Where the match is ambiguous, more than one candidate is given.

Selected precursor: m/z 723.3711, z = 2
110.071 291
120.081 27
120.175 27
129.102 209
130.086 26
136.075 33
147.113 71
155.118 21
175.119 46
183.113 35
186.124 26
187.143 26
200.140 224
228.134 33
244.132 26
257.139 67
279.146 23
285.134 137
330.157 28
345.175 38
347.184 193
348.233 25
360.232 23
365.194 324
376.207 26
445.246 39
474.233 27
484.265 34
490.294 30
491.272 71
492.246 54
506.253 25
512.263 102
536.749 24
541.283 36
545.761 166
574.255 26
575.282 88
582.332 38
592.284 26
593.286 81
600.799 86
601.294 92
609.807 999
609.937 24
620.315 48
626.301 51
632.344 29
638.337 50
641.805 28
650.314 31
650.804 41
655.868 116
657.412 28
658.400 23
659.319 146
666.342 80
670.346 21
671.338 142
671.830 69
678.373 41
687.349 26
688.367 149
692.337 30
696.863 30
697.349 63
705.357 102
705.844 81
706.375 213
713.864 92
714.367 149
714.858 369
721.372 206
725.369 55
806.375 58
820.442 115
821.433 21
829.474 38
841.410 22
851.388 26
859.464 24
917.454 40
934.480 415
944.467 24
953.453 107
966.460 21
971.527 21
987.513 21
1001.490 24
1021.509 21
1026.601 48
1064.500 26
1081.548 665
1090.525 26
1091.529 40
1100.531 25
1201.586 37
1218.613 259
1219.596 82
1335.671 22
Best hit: NIHFNVTEMGRK (99%)
Modifications: none
Molecular formula: C62H100N20O18S
Precursor error: +2.2 ppm
Explained intensity: 64%
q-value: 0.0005
Protein: Conserved archaeal protein (MMP0141, Q6M0X7)
Location: 12-23
Taxon: Methanococcus maripaludis
Measured neutral mass: 1444.728 Da
Termini: one end was not made by the enzyme
Peak identities: imm. H (110.071), imm. F (120.081), y1-H2O (129.102), y1-NH3 (130.086), y1 (147.113), a2 (200.140), b2 (228.134), int(HF-CO) (257.139), int(HF) (285.134), b3-H2O (347.184), y3 (360.232), b3 (365.194), a4 (484.265), y4 (491.272), b4 (512.263), y9++ (541.283), y10-H2O++ (600.799), y10-NH3++ (601.294), y10++ (609.807), y5 (620.315), b5 (626.301), b11-NH3++ (641.805), b11++ (650.314), y11++ (666.342), precursor-H2O++ (714.367), precursor-NH3++ (714.858), y6 (721.372), b6 (725.369), y7 (820.442), y8-NH3 (917.454), y8 (934.480), y9-NH3 (1064.500), y9 (1081.548), y10-NH3 (1201.586), y10 (1218.613)

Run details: Species listed for the study: Nitratidesulfovibrio vulgaris str. Hildenborough and Methanococcus maripaludis S2. Conditions of this sample: treatment: monoculture; material: whole cells; medium: CCMA medium, anaerobic, 37 °C; time: stationary phase. Proteins were cut into peptides with trypsin. Mass spectrometer: Orbitrap Exploris 480. Fragmentation method: HCD.